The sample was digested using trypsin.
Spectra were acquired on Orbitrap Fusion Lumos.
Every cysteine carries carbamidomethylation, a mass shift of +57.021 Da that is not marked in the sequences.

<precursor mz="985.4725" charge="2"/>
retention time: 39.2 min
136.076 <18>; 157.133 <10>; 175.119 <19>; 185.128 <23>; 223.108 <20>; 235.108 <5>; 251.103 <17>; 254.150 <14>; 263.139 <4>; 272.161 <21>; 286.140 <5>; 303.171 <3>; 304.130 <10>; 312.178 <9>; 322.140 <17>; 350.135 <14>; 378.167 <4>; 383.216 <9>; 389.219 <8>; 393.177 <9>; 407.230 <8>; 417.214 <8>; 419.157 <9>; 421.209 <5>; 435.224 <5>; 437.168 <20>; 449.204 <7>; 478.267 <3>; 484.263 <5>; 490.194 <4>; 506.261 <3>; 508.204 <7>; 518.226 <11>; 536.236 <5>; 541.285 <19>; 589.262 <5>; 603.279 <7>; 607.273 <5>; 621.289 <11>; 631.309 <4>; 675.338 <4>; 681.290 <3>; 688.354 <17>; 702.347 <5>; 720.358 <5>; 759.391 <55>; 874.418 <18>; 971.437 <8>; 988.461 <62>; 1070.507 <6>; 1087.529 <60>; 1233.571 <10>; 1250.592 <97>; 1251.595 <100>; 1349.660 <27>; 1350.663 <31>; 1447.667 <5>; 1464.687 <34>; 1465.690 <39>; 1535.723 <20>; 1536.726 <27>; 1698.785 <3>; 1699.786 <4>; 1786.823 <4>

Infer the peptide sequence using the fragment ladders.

A precursor at m/z 985.4725 with charge 2+ means a neutral mass of 1968.930 Da.

The y ions, taken from the C-terminus, build up from water plus a proton (19.018):
y1 175.119: +156.101 = R
y2 312.178: +137.059 = H
y3 383.216: +71.038 = A
y4 484.263: +101.047 = T
y5 541.285: +57.022 = G
y6 688.354: +147.069 = F
y7 759.391: +71.037 = A
y8 874.418: +115.027 = D
y9 988.461: +114.043 = N
y10 1087.529: +99.068 = V
y11 1250.592: +163.063 = Y
y12 1349.660: +99.068 = V
y13 1464.687: +115.027 = D
y14 1535.723: +71.036 = A
y15 1698.785: +163.062 = Y
MH+ minus the last y ion: 271.15 = a gap that this step does not resolve

b ladder, read from the N-terminal end, beginning with a proton (1.007):
b2 185.128: +184.121 = a gap (could be A + L/I, in either order)
b3 272.161: +87.033 = S
b4 435.224: +163.063 = Y
b5 506.261: +71.037 = A
b6 621.289: +115.028 = D
b7 720.358: +99.069 = V

Combined: <gap 184.121>SYADVYVNDAFGTAHR. These steps give only the mass of each gap.

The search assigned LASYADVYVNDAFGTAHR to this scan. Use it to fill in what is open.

LA accounts for the 184.121 gap (calc. 184.121).
Whole peptide: calculated 1968.933 Da, measured 1968.930.

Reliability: 99%
Assigned peaks:
1251.595 y11 M+1
1250.592 y11
988.461 y9
1087.529 y10
759.391 y7
1465.690 y13 M+1
1464.687 y13
1350.663 y12 M+1
1349.660 y12
1536.726 y14 M+1
185.128 b2
272.161 b3
223.108 int. SY-CO
437.168 int. SYAD
1535.723 y14
541.285 y5
175.119 y1
874.418 y8
136.076 Imm-Y
251.103 int. SY
688.354 y6
322.140 int. ASY
254.150 b3-H2O
350.135 int. YAD
621.289 b6
304.130 int. ASY-H2O
1233.571 y11-NH3
157.133 a2
383.216 y3
312.178 y2
393.177 int. ASYA
407.230 a4
971.437 y9-NH3
417.214 b4-H2O
449.204 int. YADV
603.279 b6-H2O
1070.507 y10-NH3
286.140 int. ADV
484.263 y4
720.358 b7
1447.667 y13-NH3
235.108 int. YA
435.224 b4
702.347 b7-H2O
675.338 y12++
378.167 int. DVY
263.139 int. VY
1699.786 y15 M+1
478.267 a5
506.261 b5
1698.785 y15